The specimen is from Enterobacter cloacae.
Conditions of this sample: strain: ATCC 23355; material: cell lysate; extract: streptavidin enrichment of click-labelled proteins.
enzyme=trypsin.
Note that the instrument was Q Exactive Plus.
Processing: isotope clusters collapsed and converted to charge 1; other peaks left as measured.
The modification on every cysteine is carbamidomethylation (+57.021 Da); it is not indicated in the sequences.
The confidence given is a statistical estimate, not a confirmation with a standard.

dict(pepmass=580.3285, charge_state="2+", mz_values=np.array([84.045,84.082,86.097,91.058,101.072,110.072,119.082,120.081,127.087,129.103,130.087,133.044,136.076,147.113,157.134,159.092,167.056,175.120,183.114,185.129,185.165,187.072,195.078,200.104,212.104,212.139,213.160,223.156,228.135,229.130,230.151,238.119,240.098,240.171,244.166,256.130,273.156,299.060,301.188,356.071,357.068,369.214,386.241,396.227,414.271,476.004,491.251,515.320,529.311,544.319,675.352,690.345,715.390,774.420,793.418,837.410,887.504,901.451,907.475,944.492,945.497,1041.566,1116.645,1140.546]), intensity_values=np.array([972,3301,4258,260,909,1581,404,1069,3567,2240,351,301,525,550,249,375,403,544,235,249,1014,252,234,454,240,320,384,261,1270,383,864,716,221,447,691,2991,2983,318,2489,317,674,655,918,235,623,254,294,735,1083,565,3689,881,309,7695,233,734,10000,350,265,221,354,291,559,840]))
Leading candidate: TK[+43.0058]IVCTIGPK
Probability: 90%
Modified residues: carbamylation on K2
Mass error: -0.5 ppm
Explained intensity: 64%
Measured neutral mass: 1158.642 Da
Order not shown by the fragments: T1-K2
Annotation: 147.113: y1 +K, 244.166: y2 +P, 301.188: y3 +G, 414.271: y4 +I, 515.320: y5 +T, 675.352: y6 +C, 774.420: y7 +V, 887.504: y8 +I, 273.156: b2 +TK[+43.0058], 386.241: b3 +I, 129.103: y1-H2O, 130.087: y1-NH3, 256.130: b2-NH3, 369.214: b3-NH3, 185.165: int(IV-CO), 213.160: int(IV), 84.082: Imm-K-NH3, 86.097: Imm-L/I, 133.044: Imm-C(cam)